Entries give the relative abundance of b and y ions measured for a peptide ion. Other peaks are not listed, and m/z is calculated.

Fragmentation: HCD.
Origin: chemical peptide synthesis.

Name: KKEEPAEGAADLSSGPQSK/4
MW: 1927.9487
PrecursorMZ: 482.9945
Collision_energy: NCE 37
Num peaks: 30
129.102 37 b2^2
147.113 14 y1
230.132 18 y4^2
234.145 28 y2
257.197 6 b2
258.145 3 b4^2
258.642 7 y5^2
302.158 7 y6^2
306.671 4 b5^2
342.190 9 b6^2
362.203 9 y3
386.240 3 b3
406.711 6 b7^2
435.222 16 b8^2
459.256 61 y4
470.740 36 b9^2
506.259 17 b10^2
515.282 22 b4
516.278 73 y5
563.772 84 b11^2
603.310 100 y6
620.314 6 b12^2
683.372 15 b6
690.342 52 y7
803.426 3 y8
812.415 20 b7
869.436 15 b8
940.473 11 b9
1011.511 4 b10
1126.537 21 b11

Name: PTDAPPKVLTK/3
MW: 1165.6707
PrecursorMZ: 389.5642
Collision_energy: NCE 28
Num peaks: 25
147.113 27 y1
199.108 14 b2
230.660 1 y4^2
248.160 28 y2
314.135 26 b3
343.234 9 y6^2
354.190 6 b7^2
361.245 23 y3
385.172 74 b4
391.760 100 y7^2
403.724 8 b8^2
427.279 50 y8^2
460.313 37 y4
482.225 33 b5
484.792 22 y9^2
510.790 2 b10^2
535.316 61 y10^2
579.277 4 b6
588.408 19 y5
685.461 56 y6
782.513 38 y7
806.441 2 b8
853.551 8 y8
919.525 1 b9
968.578 2 y9

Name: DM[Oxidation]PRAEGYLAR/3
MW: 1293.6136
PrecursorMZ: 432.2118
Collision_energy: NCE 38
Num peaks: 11
175.119 52 y1
246.156 28 y2
263.070 5 b2
359.240 40 y3
468.257 9 y8^2
516.783 100 y9^2
522.303 9 y4
579.325 29 y5
708.367 8 y6
773.325 3 b7
779.405 27 y7